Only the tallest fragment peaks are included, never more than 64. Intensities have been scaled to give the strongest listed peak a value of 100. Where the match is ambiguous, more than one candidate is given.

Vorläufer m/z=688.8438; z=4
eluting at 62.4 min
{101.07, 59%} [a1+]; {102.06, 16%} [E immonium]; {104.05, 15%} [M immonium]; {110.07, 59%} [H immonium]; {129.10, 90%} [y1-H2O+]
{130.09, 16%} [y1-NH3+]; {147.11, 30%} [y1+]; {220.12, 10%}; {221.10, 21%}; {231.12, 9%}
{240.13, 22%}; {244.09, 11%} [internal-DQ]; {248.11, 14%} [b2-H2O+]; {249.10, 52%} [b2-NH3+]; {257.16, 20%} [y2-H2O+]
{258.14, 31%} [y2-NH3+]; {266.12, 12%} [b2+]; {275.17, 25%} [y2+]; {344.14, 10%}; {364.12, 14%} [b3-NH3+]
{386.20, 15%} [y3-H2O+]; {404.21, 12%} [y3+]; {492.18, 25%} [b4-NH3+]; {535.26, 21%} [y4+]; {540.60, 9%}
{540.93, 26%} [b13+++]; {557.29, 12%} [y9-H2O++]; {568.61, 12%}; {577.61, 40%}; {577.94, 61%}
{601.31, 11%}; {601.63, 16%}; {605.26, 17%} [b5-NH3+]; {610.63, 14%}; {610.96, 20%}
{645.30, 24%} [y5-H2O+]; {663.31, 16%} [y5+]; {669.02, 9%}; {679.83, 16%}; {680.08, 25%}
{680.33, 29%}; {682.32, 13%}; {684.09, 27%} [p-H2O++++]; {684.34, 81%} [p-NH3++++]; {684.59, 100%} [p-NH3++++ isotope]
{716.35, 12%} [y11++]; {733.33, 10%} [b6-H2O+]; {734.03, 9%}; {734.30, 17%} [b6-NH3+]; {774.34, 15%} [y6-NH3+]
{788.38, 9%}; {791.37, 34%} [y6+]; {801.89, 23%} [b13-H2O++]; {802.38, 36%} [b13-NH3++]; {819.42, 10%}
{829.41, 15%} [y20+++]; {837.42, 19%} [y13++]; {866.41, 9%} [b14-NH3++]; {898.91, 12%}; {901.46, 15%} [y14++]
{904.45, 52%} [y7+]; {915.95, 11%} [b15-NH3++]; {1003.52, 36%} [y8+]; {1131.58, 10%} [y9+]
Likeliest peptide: QHDQLEAQKLEYHQVIQQMEQK at M+1
Chance of being right: 0.90
From protein: Nucleobindin-2 (NUCB2, P80303) | Residues: 378-399

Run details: Organism: Homo sapiens. Conditions of this sample: method: strong cation exchange fractionation; extract: strong cation exchange peptide fraction; fraction: SCX fraction X. The digesting enzyme was trypsin. Fragmentation used: HCD.